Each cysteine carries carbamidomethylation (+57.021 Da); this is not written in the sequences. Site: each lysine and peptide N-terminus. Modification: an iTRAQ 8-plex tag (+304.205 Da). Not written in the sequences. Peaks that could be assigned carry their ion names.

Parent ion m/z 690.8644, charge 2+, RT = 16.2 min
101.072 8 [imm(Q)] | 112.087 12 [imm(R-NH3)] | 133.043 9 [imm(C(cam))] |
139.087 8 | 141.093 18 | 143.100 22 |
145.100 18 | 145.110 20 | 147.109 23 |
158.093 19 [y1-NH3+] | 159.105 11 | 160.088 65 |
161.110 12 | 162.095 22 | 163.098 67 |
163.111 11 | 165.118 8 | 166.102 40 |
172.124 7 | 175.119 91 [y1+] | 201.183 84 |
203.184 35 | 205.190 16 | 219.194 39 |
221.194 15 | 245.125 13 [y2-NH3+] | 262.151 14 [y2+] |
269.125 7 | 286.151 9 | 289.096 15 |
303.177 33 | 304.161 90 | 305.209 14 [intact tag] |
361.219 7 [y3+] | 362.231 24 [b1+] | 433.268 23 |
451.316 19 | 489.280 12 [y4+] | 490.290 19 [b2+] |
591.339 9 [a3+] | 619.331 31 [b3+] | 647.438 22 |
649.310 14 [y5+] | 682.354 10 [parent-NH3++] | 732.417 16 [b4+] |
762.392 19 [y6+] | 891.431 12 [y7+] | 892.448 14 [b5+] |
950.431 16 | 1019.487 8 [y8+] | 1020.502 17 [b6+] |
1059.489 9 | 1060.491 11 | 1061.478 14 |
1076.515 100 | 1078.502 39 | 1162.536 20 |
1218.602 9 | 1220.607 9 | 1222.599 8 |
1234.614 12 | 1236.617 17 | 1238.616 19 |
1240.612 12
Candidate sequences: {"GQEICQVSR": "high, 99%"}
Molecular formula: C49[13C]7H97N18[15N]O19S | Calculated mass: 1379.7134 Da | Intensity explained: 27% | Source protein: DUF3386 domain-containing protein (MAE_15540, B0JV42) | Protein positions: 121-129 | Species: Microcystis aeruginosa | Precursor neutral mass: 1379.714 Da

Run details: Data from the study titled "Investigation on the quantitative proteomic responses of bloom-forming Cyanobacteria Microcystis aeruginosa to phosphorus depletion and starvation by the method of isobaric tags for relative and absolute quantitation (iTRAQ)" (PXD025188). In terms of species, the sample is from Microcystis aeruginosa. Digestion enzyme: trypsin. Run on Q Exactive HF, fragmented with HCD.